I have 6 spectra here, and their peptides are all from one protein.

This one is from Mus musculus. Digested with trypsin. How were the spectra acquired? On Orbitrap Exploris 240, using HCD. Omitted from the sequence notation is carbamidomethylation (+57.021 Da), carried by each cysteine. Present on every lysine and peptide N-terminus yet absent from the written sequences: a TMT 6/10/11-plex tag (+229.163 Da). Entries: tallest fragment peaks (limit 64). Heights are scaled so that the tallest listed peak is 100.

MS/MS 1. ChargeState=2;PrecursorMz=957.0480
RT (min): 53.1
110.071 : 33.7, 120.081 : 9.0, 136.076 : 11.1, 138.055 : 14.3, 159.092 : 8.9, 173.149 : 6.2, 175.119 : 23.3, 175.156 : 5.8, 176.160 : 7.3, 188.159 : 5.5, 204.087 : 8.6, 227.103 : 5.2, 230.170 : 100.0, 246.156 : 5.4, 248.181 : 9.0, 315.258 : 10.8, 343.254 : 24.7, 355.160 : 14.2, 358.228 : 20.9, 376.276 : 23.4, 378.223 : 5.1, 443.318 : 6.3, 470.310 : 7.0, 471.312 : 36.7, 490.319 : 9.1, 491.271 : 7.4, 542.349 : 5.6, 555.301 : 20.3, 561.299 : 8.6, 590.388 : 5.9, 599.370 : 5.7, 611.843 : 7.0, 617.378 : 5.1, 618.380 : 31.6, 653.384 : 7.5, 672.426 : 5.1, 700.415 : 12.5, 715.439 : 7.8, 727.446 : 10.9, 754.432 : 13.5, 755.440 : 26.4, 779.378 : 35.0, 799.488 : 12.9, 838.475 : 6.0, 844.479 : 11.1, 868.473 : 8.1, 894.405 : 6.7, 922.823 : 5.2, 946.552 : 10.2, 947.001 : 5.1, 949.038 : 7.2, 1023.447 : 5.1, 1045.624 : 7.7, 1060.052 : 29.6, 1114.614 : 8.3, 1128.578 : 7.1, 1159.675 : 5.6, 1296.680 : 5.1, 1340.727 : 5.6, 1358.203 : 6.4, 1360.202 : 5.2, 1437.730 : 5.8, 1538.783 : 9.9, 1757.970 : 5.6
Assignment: LQAGTVFVNTYNK [confident]
Assigned peaks:
* 120.081 = imm F
* 136.076 = imm Y
* 230.170 = whole tag
* 315.258 = a1
* 343.254 = b1
* 376.276 = y1
* 443.318 = a2
* 471.312 = b2
* 490.319 = y2
* 542.349 = b3
* 599.370 = b4
* 653.384 = y3
* 672.426 = a5
* 700.415 = b5
* 754.432 = y4
* 799.488 = b6
* 868.473 = y5
* 946.552 = b7
* 1045.624 = b8
* 1114.614 = y7
* 1159.675 = b9

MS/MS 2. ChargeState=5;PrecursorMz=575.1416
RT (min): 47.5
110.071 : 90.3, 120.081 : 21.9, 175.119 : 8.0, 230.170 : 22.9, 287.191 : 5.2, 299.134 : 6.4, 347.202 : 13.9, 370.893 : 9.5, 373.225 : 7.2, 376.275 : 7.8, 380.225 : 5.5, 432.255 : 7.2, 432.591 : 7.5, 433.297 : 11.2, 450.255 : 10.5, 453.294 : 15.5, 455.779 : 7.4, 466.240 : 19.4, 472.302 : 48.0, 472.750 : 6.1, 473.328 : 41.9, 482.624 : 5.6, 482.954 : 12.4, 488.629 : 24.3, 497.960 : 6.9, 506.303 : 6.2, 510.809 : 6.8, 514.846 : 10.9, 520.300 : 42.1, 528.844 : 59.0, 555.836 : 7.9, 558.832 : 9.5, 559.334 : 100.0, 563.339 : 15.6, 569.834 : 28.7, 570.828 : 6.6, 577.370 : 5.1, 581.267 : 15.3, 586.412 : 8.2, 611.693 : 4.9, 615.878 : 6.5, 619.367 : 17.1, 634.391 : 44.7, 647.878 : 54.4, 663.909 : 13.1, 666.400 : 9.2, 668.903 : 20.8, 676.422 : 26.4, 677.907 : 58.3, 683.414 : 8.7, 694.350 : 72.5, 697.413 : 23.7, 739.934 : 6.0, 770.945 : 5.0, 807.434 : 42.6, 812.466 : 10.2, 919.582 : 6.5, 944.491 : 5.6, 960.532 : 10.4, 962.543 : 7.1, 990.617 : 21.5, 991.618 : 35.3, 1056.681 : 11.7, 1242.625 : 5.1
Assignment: KEGHEVVGVFTIPDKDGK [confident]
Assigned peaks:
* 110.071 = imm H
* 120.081 = imm F
* 230.170 = whole tag
* 347.202 = b5^3+
* 373.225 = y6^3+
* 376.275 = y1
* 380.225 = b6^3+
* 432.255 = b8^3+
* 432.591 = b8^3+ iso1
* 433.297 = y2
* 453.294 = y4^2+
* 455.779 = b4^2+
* 510.809 = y5^2+
* 520.300 = b5^2+
* 559.334 = y6^2+
* 569.834 = b6^2+
* 615.878 = y7^2+
* 619.367 = b7^2+
* 647.878 = b8^2+
* 666.400 = y8^2+
* 697.413 = b9^2+
* 739.934 = y9^2+
* 770.945 = b10^2+
* 812.466 = b11-18^2+
Further peaks fit a co-eluting peptide: LKNEIPNSHILDQYR, charge 4, m/z 575.33; its peaks: y1 175.119, y3 466.240, y4 581.267, y5 694.350, y6 807.434, y7 944.491, b5 1056.681, y10 1242.625

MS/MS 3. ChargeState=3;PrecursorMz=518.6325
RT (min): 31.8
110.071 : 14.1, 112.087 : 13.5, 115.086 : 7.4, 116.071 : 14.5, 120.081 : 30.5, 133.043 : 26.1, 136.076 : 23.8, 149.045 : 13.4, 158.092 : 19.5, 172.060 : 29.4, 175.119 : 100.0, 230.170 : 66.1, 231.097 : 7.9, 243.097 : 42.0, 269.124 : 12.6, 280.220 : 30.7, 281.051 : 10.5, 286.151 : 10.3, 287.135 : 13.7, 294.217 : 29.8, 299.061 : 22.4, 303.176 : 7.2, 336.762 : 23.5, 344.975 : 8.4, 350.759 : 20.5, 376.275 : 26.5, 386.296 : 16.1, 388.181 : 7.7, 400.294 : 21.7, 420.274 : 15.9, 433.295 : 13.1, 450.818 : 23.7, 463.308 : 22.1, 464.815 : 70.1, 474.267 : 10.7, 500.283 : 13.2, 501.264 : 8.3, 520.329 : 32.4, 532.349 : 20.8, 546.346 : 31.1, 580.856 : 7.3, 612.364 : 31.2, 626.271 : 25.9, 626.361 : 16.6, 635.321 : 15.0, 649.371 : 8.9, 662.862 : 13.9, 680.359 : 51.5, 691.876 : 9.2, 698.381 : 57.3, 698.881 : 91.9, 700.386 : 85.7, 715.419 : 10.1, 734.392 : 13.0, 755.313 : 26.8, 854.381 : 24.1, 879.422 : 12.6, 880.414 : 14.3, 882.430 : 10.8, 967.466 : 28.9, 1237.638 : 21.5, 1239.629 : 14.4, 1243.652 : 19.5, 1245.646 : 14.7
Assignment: KLVEYCQR [confident]
Assigned peaks:
* 112.087 = imm R-17
* 133.043 = imm C(cam)
* 136.076 = imm Y
* 158.092 = y1-17
* 175.119 = y1
* 230.170 = whole tag
* 286.151 = y2-17
* 294.217 = b1^2+
* 303.176 = y2
* 350.759 = b2^2+
* 400.294 = b3^2+
* 464.815 = b4^2+
* 546.346 = b5^2+
* 626.271 = y4
* 626.361 = b6^2+
* 755.313 = y5
* 854.381 = y6
* 967.466 = y7

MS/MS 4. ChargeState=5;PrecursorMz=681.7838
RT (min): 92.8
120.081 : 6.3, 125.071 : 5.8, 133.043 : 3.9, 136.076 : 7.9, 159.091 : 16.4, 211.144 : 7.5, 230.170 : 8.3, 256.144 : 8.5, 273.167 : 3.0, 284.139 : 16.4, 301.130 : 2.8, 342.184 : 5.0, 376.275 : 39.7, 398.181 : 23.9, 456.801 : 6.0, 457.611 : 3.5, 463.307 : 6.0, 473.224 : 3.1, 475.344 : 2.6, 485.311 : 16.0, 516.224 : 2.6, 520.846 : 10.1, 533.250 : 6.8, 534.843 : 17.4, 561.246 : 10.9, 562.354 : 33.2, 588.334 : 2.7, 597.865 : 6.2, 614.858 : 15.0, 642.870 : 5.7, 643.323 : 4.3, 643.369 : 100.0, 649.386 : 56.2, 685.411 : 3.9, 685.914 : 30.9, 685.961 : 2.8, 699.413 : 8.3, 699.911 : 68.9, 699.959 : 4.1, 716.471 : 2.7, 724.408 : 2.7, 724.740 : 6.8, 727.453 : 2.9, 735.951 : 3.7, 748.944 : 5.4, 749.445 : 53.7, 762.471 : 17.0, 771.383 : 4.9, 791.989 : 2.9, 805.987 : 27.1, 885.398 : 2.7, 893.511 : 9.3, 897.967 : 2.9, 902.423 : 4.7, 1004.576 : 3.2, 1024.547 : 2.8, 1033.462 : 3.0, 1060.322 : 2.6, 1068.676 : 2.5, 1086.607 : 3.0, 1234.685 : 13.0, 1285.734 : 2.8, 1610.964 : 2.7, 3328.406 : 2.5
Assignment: KEPVGVCGIVIPWNYPLMMLSWK [confident]
Assigned peaks:
* 133.043 = imm C(cam)
* 136.076 = imm Y
* 159.091 = imm W
* 211.144 = int(IP)
* 230.170 = whole tag
* 256.144 = int(PW-28)
* 273.167 = y2-17^2+
* 284.139 = int(PW)
* 301.130 = int(WN)
* 342.184 = int(PLM)
* 376.275 = y1
* 398.181 = int(PWN)
* 456.801 = b4^2+
* 473.224 = int(PLMM)
* 485.311 = b5^2+
* 534.843 = b6^2+
* 561.246 = int(PWNY)
* 562.354 = y2
* 614.858 = b7^2+
* 643.369 = b8^2+
* 649.386 = y3
* 699.911 = b9^2+
* 716.471 = b2
* 749.445 = b10^2+
* 762.471 = y4
* 771.383 = int(PWNYPL)
* 805.987 = b11^2+
* 893.511 = y5
* 897.967 = y12^2+
* 1004.576 = b14^2+
* 1024.547 = y6
* 1068.676 = b6
* 1234.685 = y8
* 1285.734 = b8
* 1610.964 = b11

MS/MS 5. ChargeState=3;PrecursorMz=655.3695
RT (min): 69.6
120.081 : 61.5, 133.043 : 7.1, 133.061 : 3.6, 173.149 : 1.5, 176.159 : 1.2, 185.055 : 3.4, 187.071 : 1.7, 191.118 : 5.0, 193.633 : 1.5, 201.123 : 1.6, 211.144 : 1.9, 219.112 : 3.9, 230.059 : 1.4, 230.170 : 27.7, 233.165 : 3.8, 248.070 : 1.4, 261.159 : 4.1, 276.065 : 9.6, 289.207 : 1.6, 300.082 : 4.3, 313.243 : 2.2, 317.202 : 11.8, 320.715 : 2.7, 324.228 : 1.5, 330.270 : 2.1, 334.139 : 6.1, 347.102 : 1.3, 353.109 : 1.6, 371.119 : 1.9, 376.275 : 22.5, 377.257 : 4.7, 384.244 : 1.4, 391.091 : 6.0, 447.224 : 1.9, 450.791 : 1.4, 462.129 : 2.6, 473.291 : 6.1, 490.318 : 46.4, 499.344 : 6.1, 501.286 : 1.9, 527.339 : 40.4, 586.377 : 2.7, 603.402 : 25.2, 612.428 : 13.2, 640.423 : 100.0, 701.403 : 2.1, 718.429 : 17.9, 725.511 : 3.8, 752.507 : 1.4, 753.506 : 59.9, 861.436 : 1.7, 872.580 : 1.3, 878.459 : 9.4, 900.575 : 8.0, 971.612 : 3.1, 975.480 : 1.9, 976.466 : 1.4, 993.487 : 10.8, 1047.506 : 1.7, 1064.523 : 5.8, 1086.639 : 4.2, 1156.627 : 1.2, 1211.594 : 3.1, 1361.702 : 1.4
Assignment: SPLIIFADCDLNK [confident]
Assigned peaks:
* 120.081 = imm F
* 133.043 = imm C(cam)
* 187.071 = int(AD)
* 191.118 = int(FA-28)
* 211.144 = int(PL)
* 219.112 = int(FA)
* 230.170 = whole tag
* 233.165 = int(IF-28)
* 248.070 = int(DC-28)
* 261.159 = int(IF)
* 276.065 = int(DC)
* 289.207 = a1
* 317.202 = b1
* 324.228 = int(PLI)
* 334.139 = int(FAD)
* 347.102 = int(ADC)
* 376.275 = y1
* 391.091 = int(DCD)
* 447.224 = int(IFAD)
* 462.129 = int(ADCD)
* 473.291 = y2-17
* 490.318 = y2
* 499.344 = a3
* 527.339 = b3
* 586.377 = y3-17
* 603.402 = y3
* 612.428 = a4
* 640.423 = b4
* 701.403 = y4-17
* 718.429 = y4
* 725.511 = a5
* 753.506 = b5
* 861.436 = y5-17
* 872.580 = a6
* 878.459 = y5
* 900.575 = b6
* 971.612 = b7
* 975.480 = y6-18
* 976.466 = y6-17
* 993.487 = y6
* 1047.506 = y7-17
* 1064.523 = y7
* 1086.639 = b8
* 1211.594 = y8
* 1361.702 = b10

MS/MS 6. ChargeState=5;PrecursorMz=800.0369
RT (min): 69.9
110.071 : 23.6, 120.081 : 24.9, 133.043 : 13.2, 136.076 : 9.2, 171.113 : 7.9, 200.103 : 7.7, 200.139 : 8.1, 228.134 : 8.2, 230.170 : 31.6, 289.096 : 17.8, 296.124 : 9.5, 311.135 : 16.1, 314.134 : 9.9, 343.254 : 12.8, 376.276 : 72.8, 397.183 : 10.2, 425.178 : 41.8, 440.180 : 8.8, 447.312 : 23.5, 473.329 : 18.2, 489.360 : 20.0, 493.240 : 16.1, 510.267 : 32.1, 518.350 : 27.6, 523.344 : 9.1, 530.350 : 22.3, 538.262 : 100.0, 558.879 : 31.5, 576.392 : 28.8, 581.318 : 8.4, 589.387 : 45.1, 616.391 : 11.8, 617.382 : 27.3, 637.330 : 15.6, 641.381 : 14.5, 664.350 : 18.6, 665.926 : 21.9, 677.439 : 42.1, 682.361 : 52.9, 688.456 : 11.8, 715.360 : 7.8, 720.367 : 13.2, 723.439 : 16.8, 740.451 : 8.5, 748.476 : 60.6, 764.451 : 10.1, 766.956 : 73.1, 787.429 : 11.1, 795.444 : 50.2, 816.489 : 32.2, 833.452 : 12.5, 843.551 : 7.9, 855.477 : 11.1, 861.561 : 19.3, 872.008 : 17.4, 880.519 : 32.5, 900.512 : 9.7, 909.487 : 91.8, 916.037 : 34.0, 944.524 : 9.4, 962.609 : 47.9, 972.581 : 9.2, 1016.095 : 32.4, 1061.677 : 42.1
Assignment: TYSTINPTDGSVICQVSLAQVSDVDKAVAAAK [confident]
Assigned peaks:
* 133.043 = imm C(cam)
* 136.076 = imm Y
* 171.113 = int(AV)
* 200.103 = int(AQ)
* 200.139 = int(IN-28)
* 228.134 = int(IN)
* 230.170 = whole tag
* 289.096 = int(CQ)
* 296.124 = int(PTD-18)
* 314.134 = int(PTD)
* 376.276 = y1
* 447.312 = y2
* 518.350 = y3
* 558.879 = y7^2+
* 581.318 = b3
* 589.387 = y4
* 616.391 = y8^2+
* 664.350 = b4-18
* 665.926 = y9^2+
* 682.361 = b4
* 688.456 = y5
* 723.439 = y10^2+
* 766.956 = y11^2+
* 795.444 = b5
* 816.489 = y12^2+
* 872.008 = y13-17^2+
* 880.519 = y13^2+
* 909.487 = b6
* 916.037 = y14^2+
* 972.581 = y15^2+
* 1016.095 = y16^2+

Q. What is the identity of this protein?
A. Cytosolic 10-formyltetrahydrofolate dehydrogenase (Aldh1l1, Q8R0Y6).

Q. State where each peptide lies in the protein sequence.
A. KEGHEVVGVFTIPDKDGK (21-38), TYSTINPTDGSVICQVSLAQVSDVDKAVAAAK (438-469), KEPVGVCGIVIPWNYPLMMLSWK (561-583), SPLIIFADCDLNK (678-690), KLVEYCQR (757-764), LQAGTVFVNTYNK (853-865).

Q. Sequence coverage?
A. Sequence coverage is 12% (107 of 902 residues).